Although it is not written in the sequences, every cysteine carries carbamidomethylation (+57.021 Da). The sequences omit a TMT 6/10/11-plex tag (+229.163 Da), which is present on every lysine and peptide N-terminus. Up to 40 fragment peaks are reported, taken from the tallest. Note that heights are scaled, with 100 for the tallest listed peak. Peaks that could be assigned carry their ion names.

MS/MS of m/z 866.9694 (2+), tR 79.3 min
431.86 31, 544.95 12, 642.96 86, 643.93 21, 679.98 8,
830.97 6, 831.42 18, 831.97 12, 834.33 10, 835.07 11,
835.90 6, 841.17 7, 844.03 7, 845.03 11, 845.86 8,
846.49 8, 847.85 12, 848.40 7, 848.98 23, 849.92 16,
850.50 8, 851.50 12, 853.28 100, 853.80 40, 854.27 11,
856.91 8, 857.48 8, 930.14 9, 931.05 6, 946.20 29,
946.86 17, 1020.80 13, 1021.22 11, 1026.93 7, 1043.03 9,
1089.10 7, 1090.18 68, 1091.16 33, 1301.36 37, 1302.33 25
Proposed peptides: not identified
Observed mass: 1731.924 Da

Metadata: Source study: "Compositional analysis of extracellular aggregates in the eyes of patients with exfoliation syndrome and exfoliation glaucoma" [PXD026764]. organism=Homo sapiens. Recorded for this sample: material: lens capsule; fraction: 21% acetonitrile elution step. The protease used was trypsin. Note that the data were acquired on Orbitrap Fusion with CID fragmentation. The fragment scans are low resolution (about ±0.5 m/z).